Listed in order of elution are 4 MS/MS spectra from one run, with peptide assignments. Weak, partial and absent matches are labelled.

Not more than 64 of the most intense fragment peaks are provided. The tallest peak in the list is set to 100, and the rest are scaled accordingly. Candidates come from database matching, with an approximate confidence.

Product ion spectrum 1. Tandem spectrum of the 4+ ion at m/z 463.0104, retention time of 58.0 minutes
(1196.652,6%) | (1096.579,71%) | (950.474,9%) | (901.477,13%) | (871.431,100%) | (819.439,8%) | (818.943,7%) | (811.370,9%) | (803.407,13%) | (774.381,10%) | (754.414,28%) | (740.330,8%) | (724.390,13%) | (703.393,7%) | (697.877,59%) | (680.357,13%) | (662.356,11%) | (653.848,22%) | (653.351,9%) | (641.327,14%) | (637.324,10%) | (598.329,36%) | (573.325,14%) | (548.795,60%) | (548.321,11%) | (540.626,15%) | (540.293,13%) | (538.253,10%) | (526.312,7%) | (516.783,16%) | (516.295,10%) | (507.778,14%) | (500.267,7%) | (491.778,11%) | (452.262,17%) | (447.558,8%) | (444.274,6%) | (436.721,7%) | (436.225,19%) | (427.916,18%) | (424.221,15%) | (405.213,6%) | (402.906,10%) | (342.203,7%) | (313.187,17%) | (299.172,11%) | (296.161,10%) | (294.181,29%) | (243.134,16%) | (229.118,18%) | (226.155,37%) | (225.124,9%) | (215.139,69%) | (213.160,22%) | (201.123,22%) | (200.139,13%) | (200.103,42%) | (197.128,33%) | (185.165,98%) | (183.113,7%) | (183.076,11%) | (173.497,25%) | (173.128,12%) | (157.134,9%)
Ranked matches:
  LVEIAQVPKPHVDEFK	0.99
Chemical formula: C86H137N21O24
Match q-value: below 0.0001
Ions assigned: 185.165 a2, 197.128 int(VP), 200.103 int(AQ), 201.123 int(VE-CO), 213.160 b2, 215.139 int(EI-CO), 225.124 int(EI-H2O), 226.155 int(PK), 229.118 int(VE), 243.134 int(EI), 294.181 y2, 299.172 int(AQV), 313.187 int(IAQ), 342.203 b3, 405.213 y3-H2O, 436.225 y7++, 500.267 y8++, 538.253 y4, 548.795 y9++, 598.329 y10++, 637.324 y5, 653.351 y11-H2O++, 653.848 y11-NH3++, 662.356 y11++, 697.877 y12++, 754.414 y13++, 774.381 y6, 818.943 y14++, 819.439 y14++ isotope, 871.431 y7, 1096.579 y9

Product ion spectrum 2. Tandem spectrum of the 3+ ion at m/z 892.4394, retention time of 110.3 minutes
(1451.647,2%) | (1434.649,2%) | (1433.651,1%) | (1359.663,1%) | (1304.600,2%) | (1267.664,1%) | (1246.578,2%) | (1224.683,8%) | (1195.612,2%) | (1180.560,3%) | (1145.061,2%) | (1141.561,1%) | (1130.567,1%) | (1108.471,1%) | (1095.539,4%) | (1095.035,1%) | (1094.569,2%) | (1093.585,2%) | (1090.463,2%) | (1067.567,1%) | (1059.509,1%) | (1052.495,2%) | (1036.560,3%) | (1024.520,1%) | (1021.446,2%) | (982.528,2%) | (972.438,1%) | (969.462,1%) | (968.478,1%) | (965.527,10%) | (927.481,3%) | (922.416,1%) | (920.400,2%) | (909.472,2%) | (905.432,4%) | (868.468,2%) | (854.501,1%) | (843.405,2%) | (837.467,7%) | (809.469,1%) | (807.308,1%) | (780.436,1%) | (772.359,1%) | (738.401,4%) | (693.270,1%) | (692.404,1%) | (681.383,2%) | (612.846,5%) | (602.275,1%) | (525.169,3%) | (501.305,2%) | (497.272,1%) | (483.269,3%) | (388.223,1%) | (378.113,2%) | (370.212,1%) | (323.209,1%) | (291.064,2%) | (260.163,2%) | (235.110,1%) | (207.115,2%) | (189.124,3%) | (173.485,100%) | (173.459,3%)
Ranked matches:
  FSC[Carboxymethyl]EPAGGLTSLTEPPKGPGFGVQAGL	0.90
Chemical formula: C119H183N29O39S
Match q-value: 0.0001
Ions assigned: 189.124 y2, 207.115 a2, 235.110 b2, 260.163 y3, 370.212 y4-H2O, 378.113 b3-H2O, 388.223 y4, 525.169 b4, 612.846 y13++, 807.308 b8, 1021.446 b10, 1067.567 y23-NH3++, 1090.463 b11-H2O, 1108.471 b11, 1224.683 y13, 1304.600 b13-H2O, 1451.647 b14

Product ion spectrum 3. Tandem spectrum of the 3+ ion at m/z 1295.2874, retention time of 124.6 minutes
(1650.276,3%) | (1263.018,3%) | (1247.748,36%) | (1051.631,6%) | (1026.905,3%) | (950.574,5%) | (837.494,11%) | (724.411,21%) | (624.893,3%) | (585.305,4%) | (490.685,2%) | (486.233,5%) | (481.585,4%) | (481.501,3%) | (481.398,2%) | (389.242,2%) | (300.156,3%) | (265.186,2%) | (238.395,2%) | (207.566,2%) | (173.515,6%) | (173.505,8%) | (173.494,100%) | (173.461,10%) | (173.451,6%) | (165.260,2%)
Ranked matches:
  AEVWVPLSQDHQEEDDEEEEELPVTIIPNPLAGR	0.60
Ions assigned: 300.156 b3, 486.233 b4, 585.305 b5, 724.411 y7, 837.494 y8, 950.574 y9, 1051.631 y10, 1247.748 y12, 1650.276 y29++

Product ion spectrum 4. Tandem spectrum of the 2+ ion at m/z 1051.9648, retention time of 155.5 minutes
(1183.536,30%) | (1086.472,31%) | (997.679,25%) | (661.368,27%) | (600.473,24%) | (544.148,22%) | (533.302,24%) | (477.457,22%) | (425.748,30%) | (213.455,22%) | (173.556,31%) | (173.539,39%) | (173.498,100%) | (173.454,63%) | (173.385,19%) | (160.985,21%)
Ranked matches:
  GQDYDDLLDEFMQAVTDK	0.60
Ions assigned: 533.302 y5, 1183.536 y10

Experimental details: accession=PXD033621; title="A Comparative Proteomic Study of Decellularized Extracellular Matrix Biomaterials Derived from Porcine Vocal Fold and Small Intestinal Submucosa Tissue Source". Species of origin: Sus scrofa. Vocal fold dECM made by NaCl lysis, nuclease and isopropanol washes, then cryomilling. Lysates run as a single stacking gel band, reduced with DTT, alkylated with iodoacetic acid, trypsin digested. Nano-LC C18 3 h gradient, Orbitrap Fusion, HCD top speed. Recorded for this sample: material: vocal fold; treatment: native (not decellularized). The protein sample was treated with trypsin for digestion. The instrument in this experiment was Orbitrap Fusion.